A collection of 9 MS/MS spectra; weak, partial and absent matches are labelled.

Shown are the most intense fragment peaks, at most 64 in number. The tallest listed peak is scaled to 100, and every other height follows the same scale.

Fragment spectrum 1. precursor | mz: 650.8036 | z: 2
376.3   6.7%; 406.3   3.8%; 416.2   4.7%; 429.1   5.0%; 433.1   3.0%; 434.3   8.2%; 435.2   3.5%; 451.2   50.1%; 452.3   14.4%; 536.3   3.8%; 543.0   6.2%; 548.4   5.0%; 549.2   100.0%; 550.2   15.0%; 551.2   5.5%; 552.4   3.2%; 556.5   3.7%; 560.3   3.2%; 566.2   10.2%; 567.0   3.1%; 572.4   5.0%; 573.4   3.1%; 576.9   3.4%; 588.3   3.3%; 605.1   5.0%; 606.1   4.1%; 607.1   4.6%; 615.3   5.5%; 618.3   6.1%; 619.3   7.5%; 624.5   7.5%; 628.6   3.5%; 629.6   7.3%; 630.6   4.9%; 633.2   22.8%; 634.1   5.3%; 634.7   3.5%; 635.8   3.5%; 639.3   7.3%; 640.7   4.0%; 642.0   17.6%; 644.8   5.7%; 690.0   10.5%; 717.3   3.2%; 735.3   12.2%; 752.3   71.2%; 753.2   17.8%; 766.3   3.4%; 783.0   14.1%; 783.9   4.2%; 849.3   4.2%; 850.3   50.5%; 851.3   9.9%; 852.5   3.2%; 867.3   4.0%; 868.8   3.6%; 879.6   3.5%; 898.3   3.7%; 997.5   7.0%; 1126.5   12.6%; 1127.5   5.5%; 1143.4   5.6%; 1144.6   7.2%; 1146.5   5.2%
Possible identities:
1) (+229.16)-GFN(+0.98)GEDFER 98%
PTMs: a TMT 6/10/11-plex tag on the N-terminus and deamidation on N3
Neutral mass: 1299.593 Da
What each peak is: b3 (549.2); y6 (752.3); b6 (850.3); y3 (451.2); y6 isotope (753.2); precursor-18^2 (642.0); b3 isotope (550.2); y3 isotope (452.3); b8 (1126.5); b5 (735.3); y4 (566.2); b6 isotope (851.3); b2 (434.3); b7 (997.5); b8 isotope (1127.5); b2-18 (416.2); y7-18 (849.3); y7 (867.3); a2 (406.3); b4-18 (588.3); b5-18 (717.3); y4 isotope (567.0)

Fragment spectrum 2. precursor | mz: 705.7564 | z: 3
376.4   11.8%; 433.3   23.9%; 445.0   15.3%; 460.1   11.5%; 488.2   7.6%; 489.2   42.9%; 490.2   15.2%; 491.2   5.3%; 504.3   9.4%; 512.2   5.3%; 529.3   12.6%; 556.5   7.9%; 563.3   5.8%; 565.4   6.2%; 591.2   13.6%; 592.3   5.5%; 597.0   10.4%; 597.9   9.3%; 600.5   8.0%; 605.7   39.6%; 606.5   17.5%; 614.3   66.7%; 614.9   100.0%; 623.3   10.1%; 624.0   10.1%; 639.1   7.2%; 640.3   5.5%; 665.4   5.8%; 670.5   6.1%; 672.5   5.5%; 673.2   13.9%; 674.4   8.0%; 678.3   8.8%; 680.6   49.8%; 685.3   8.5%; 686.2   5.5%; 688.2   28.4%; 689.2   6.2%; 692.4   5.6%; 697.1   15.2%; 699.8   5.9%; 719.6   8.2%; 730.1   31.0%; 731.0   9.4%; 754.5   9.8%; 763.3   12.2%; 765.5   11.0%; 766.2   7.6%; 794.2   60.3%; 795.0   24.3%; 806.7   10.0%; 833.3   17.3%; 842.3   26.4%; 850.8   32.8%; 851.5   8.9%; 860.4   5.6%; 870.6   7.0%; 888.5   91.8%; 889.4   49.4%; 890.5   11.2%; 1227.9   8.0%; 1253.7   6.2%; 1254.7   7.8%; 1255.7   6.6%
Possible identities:
1) TTNVLGAVNK(+229.16)PLSSAGK(+229.16) 99%
PTMs: a TMT 6/10/11-plex tag on K10 and a TMT 6/10/11-plex tag on K17
Neutral mass: 2114.247 Da
What each peak is: y7 (888.5); b10^2 (614.3); y12^2 (794.2); y9^2 (680.6); y7 isotope (889.4); y13^2 (850.8); y10^2 (730.1); y2 (433.3); y7^2 (445.0); y4 (591.2); b5 (529.3); b13^2 (763.3); y1 (376.4); y11^2 (765.5); y8^2 (623.3); b14^2 (806.7); y3 (504.3); y5 (678.3); b12^2 (719.6); y14^3 (600.5); precursor-18^3 (699.8); y4 isotope (592.3); b5-17 (512.2)

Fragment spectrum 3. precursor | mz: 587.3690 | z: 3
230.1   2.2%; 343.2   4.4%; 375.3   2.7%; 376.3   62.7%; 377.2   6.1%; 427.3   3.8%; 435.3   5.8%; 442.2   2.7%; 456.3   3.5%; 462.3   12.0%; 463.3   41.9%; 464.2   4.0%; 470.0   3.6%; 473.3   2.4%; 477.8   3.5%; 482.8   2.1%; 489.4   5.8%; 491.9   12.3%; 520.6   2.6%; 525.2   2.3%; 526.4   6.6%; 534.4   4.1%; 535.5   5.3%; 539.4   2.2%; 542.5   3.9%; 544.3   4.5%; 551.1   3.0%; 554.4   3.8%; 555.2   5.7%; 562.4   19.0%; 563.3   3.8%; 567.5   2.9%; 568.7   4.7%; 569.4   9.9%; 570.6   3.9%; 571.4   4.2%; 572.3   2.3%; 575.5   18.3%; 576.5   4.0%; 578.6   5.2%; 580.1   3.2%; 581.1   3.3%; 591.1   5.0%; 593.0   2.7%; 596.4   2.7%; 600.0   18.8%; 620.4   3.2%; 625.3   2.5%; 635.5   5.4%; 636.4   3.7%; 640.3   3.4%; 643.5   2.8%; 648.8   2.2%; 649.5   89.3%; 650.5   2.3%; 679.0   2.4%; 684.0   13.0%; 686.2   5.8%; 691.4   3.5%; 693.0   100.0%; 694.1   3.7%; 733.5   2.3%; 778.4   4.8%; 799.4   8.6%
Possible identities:
1) K(+229.16)ALVDILSEVSK(+229.16) 80%
2) (+229.16)-KALVDILSEVSK(+229.16) 10%
Positional isomers that this scan does not fully resolve.
Neutral mass: 1759.085 Da
What each peak is (best match): b11^2 (693.0); b10^2 (649.5); y1 (376.3); y2 (463.3); y3 (562.4); b9^2 (600.0); b11-18^2 (684.0); b7^2 (491.9); y1 isotope (377.2); y5 (778.4); y2 isotope (464.2); y3 isotope (563.3); y4 (691.4)

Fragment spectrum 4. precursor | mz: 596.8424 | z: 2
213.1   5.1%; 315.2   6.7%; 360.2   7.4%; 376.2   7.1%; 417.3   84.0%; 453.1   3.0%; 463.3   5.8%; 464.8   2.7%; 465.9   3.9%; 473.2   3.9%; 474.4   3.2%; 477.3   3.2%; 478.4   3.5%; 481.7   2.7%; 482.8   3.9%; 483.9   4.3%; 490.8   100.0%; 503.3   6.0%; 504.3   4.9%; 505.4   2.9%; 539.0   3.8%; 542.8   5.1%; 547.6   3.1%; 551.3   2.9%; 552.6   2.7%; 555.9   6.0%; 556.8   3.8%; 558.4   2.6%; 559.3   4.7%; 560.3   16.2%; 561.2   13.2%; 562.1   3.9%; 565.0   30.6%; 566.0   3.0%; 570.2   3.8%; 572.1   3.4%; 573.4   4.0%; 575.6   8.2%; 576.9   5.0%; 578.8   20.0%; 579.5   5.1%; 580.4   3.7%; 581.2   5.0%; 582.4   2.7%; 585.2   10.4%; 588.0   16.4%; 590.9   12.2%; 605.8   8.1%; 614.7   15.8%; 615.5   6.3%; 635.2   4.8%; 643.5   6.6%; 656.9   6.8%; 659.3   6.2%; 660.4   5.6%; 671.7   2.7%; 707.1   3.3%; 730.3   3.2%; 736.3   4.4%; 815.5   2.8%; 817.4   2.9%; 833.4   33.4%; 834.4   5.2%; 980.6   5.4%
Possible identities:
1) VIFPTGDSK(+229.16) 99%
PTMs: a TMT 6/10/11-plex tag on K9
Neutral mass: 1191.670 Da
What each peak is: y7^2 (490.8); y6^2 (417.3); y6 (833.4); precursor-18^2 (588.0); y3-18 (560.3); b3 (360.2); y1 (376.2); y2 (463.3); y7 (980.6); y6 isotope (834.4); b2 (213.1); y5 (736.3); b7 (730.3); b8 (817.4); b5 (558.4)

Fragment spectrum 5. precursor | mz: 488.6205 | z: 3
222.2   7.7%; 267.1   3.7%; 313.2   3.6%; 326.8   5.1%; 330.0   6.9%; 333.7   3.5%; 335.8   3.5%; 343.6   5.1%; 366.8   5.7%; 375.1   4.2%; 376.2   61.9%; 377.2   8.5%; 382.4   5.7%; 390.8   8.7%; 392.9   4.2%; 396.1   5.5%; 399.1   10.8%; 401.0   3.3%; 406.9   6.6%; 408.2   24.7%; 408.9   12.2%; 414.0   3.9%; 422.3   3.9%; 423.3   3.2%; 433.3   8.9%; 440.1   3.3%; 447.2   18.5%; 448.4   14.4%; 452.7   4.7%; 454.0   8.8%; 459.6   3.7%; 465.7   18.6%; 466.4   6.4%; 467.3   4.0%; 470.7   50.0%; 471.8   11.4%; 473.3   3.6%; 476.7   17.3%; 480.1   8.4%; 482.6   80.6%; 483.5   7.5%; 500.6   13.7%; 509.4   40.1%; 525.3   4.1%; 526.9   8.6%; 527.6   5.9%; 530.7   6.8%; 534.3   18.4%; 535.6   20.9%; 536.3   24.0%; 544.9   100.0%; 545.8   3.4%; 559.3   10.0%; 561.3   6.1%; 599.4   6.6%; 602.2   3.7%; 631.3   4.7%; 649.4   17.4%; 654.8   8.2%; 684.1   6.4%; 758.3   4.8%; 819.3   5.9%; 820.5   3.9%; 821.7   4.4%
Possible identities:
1) K(+229.16)LQSEDSAK(+229.16) 65%
2) (+229.16)-KLQSEDSAK(+229.16) 25%
Positional isomers that this scan does not fully resolve.
Neutral mass: 1462.840 Da
What each peak is (best match): b8^2 (544.9); precursor-18^3 (482.6); y1 (376.2); b7^2 (509.4); b5^2 (408.2); b6^2 (465.7); y2 (447.2); y3 (534.3); y4 (649.4); y6^2 (433.3); y1 isotope (377.2); b3 (599.4); b4^2 (343.6)

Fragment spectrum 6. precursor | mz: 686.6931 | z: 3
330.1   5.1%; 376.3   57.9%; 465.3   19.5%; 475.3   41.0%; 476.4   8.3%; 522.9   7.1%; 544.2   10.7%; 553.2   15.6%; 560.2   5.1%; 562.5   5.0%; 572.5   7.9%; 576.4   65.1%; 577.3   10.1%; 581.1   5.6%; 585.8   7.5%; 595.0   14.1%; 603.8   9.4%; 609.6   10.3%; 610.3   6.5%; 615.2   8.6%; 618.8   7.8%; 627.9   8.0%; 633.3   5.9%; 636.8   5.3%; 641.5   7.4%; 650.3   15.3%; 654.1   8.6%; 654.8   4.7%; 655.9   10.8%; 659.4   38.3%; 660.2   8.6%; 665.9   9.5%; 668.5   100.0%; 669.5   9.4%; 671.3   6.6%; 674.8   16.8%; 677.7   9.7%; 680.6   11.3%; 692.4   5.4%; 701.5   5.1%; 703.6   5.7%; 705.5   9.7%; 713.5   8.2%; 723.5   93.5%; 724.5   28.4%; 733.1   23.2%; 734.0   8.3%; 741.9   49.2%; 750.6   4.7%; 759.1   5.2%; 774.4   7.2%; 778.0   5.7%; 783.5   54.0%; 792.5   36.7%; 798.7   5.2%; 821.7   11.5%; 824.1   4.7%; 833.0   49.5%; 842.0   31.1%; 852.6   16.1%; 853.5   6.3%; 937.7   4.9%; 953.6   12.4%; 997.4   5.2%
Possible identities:
1) VDDSSEDK(+229.16)TEFTVK(+229.16) 99%
PTMs: a TMT 6/10/11-plex tag on K8 and a TMT 6/10/11-plex tag on K14
Neutral mass: 2057.057 Da
What each peak is: b10^2 (668.5); y4 (723.5); y3 (576.4); y1 (376.3); b12-18^2 (783.5); b13-18^2 (833.0); b11^2 (741.9); y2 (475.3); b10-18^2 (659.4); b12^2 (792.5); b13^2 (842.0); y4 isotope (724.5); b11-18^2 (733.1); y5 (852.6); b8^2 (553.2); b9-18^2 (595.0); y6 (953.6); y10^2 (821.7); y7^2 (655.9); y3 isotope (577.3); y4-18 (705.5); b9^2 (603.8); b6-18 (615.2); y2 isotope (476.4); y8^2 (713.5); y5 isotope (853.5); b6 (633.3); y9^2 (778.0); b3 (330.1)

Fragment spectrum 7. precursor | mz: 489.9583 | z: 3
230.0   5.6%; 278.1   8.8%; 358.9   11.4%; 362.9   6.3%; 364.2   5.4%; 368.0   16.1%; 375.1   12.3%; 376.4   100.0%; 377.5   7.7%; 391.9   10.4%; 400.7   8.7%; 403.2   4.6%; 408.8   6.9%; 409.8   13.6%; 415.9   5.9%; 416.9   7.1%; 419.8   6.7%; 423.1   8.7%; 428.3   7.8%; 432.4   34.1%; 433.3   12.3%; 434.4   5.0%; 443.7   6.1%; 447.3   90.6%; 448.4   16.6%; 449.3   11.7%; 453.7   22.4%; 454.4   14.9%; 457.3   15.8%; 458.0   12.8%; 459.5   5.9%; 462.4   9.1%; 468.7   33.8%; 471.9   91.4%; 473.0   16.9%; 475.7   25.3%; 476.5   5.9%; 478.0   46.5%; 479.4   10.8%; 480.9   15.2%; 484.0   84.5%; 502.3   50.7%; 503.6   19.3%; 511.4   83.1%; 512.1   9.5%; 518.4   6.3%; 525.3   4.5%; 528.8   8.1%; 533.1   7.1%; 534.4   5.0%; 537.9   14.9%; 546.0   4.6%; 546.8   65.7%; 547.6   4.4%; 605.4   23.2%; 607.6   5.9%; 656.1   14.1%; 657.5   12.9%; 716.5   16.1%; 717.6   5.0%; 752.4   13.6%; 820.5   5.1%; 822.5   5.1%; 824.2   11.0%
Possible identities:
1) (+229.16)-KLSSAM(+15.99)SAAK(+229.16) 40%
2) K(+229.16)LSSAM(+15.99)SAAK(+229.16) 25%
Positional isomers that this scan does not fully resolve.
Neutral mass: 1466.853 Da
What each peak is (best match): y1 (376.4); y2 (447.3); precursor-18^3 (484.0); b8^2 (511.4); b9^2 (546.8); b8-18^2 (502.3); b6^2 (432.4); b7^2 (475.7); y4 (605.4); y2 isotope (448.4); b5 (716.5); b9-18^2 (537.9); y5 (752.4); b5^2 (358.9); y1 isotope (377.5); y3 (518.4); b5 isotope (717.6)

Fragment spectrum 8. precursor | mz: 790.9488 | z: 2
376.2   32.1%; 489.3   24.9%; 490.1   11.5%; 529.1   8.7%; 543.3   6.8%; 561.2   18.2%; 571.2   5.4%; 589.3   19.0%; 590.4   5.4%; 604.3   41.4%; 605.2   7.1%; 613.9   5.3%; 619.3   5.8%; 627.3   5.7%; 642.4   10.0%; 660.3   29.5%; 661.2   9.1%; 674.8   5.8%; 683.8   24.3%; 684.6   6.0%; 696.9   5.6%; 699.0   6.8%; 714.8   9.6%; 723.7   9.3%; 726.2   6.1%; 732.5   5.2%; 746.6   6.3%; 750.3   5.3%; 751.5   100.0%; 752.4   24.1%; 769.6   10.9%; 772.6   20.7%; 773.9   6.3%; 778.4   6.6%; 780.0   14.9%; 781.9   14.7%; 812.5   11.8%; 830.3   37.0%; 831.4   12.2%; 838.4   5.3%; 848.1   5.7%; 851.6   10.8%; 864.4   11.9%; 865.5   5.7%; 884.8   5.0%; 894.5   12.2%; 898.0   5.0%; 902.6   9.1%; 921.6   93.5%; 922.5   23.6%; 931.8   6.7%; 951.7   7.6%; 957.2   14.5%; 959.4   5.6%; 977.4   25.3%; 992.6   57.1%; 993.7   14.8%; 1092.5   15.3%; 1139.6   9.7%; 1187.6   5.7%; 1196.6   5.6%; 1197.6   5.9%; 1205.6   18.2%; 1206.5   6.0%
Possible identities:
1) VDLGGFAGLFDLK(+229.16) 99%
PTMs: a TMT 6/10/11-plex tag on K13
Neutral mass: 1579.883 Da
What each peak is: y4 (751.5); y6 (921.6); y7 (992.6); y3 (604.3); b9 (830.3); y1 (376.2); b7 (660.3); b10 (977.4); y2 (489.3); y4 isotope (752.4); y6 isotope (922.5); b6 (589.3); b12 (1205.6); b11 (1092.5); y7 isotope (993.7); precursor-18^2 (781.9); b9 isotope (831.4); y5 (864.4); b7-18 (642.4); y8 (1139.6); b7 isotope (661.2); y3 isotope (605.2); b12 isotope (1206.5); b12-18 (1187.6); y5 isotope (865.5); y10^2 (627.3); b10-18 (959.4); y9 (1196.6); b6-18 (571.2); b6 isotope (590.4)

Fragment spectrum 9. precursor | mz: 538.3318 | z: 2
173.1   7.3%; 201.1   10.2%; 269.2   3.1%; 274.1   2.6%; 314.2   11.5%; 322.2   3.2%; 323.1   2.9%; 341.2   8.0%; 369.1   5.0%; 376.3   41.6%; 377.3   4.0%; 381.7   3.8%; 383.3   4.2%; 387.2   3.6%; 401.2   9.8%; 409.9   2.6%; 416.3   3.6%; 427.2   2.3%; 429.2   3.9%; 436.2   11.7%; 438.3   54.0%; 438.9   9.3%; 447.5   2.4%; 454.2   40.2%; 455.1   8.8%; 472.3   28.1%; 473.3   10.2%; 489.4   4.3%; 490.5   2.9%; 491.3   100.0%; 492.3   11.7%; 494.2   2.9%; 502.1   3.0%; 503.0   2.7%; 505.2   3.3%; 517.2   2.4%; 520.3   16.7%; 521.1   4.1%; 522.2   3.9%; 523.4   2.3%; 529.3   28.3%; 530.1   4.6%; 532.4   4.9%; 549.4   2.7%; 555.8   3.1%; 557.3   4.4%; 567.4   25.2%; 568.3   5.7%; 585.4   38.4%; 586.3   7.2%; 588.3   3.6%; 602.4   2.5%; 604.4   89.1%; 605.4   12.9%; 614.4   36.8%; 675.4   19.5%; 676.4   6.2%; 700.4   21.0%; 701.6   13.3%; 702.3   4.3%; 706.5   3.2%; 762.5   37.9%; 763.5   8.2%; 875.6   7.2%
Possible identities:
1) SILSALDK(+229.16) 99%
PTMs: a TMT 6/10/11-plex tag on K8
Neutral mass: 1074.649 Da
What each peak is: y2 (491.3); y3 (604.4); y6^2 (438.3); y1 (376.3); b5-18 (454.2); b6 (585.4); y5 (762.5); precursor-18^2 (529.3); b5 (472.3); b6-18 (567.4); b7 (700.4); y4 (675.4); y3 isotope (605.4); y2 isotope (492.3); b3 (314.2); b2 (201.1); b4 (401.2); b5-18 isotope (455.1); y5 isotope (763.5); a2 (173.1); y6 (875.6); y4 isotope (676.4); b6-18 isotope (568.3); a6 (557.3); b4-18 (383.3); y1 isotope (377.3); y5^2 (381.7)

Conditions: The sample was sourced from Homo sapiens. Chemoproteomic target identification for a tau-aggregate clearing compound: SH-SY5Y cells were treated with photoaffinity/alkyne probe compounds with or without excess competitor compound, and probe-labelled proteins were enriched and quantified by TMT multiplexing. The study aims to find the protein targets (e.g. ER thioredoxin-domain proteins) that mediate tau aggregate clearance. Conditions of this sample: strain: SH-SY5Y; material: cell lysate; extract: streptavidin enrichment of probe-labelled proteins. Enzymatic digestion was performed using trypsin. Precursors were fragmented using CID; instrument: Orbitrap Fusion Lumos. Fragment tolerance: 0.5 m/z.